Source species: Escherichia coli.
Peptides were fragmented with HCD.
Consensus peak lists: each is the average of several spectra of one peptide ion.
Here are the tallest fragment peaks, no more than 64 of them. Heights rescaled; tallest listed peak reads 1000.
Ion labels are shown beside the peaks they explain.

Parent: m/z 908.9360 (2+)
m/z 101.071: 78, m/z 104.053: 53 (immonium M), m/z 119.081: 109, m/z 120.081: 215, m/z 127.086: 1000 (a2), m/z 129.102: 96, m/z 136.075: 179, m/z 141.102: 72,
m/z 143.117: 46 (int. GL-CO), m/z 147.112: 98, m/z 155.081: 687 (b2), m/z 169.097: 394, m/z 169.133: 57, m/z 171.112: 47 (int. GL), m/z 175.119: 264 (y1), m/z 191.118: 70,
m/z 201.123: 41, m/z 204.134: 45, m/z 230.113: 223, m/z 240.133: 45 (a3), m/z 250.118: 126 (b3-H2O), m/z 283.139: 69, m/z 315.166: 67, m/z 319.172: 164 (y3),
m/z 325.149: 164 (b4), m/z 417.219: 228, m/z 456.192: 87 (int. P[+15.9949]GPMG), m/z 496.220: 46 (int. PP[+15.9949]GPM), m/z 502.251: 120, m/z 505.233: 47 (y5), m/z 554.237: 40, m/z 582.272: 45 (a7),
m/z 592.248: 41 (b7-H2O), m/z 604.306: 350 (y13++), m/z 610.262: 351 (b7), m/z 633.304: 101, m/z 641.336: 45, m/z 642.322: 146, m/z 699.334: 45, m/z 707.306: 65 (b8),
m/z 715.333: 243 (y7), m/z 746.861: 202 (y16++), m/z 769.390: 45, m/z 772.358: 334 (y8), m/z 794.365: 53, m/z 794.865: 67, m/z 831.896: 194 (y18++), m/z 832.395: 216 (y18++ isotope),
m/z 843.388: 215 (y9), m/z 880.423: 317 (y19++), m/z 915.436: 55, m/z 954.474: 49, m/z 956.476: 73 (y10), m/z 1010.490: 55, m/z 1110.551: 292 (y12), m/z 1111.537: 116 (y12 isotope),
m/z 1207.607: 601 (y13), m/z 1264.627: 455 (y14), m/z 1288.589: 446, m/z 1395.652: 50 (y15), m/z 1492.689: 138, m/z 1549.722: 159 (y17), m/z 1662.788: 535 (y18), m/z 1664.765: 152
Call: GPP[+15.9949]GPMGPPGLAGP[+15.9949]PGESGR
ID confidence: possible, 50%
Also possible: GPP[+15.9949]GPMGPPGLAGPP[+15.9949]GESGR, possible, 50%
Same sequence; the site is what is uncertain.